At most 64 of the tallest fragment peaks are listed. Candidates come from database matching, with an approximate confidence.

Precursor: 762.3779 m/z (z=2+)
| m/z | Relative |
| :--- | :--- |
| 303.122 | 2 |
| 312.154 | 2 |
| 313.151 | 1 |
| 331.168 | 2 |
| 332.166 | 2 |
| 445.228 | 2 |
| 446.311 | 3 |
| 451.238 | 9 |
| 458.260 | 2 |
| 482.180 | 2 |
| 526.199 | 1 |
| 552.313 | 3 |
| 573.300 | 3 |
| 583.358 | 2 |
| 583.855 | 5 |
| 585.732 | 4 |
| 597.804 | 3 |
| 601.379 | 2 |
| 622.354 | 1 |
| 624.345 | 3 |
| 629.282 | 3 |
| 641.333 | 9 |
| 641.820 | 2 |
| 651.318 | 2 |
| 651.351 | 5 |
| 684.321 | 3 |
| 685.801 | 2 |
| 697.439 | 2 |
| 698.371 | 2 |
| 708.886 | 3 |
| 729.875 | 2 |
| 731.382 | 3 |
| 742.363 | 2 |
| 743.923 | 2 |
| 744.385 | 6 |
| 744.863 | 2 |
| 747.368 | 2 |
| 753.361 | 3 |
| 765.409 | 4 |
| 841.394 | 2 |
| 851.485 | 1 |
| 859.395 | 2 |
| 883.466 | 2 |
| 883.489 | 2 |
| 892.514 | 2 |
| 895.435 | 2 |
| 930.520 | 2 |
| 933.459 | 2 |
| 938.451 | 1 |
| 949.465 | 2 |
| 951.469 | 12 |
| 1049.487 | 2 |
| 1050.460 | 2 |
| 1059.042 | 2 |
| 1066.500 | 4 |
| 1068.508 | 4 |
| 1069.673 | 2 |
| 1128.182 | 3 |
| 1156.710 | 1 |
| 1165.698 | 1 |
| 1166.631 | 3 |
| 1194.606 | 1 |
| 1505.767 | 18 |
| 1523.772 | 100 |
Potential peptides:
- EISKDWNTVFER (confidence 90%)
PTMs: none
Calculated monoisotopic mass: 1522.7416 Da
Cleavages seen: 6 of 11
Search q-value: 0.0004
Order taken from the database: E1-S3, T8-V9, F10-R12
Interpreted peaks: b3-H2O at 312.154; y3 at 451.238; b4 at 458.260; b5 at 573.300; y9++ at 597.804; y5 at 651.351; y6-H2O at 747.368; precursor-H2O++ at 753.361; y6 at 765.409; y7-H2O at 933.459; y7 at 951.469; y8-NH3 at 1049.487; y8 at 1066.500; y9 at 1194.606

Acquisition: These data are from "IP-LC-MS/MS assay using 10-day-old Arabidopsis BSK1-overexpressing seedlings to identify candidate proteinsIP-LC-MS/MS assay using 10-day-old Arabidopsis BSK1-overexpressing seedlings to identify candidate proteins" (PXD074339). The sample derives from Arabidopsis thaliana. The sample: material: seedlings; time: 10 days; extract: anti-GFP immunoprecipitation. Protein digestion was performed with trypsin. The spectra come from timsTOF Pro, and fragmentation was by CID.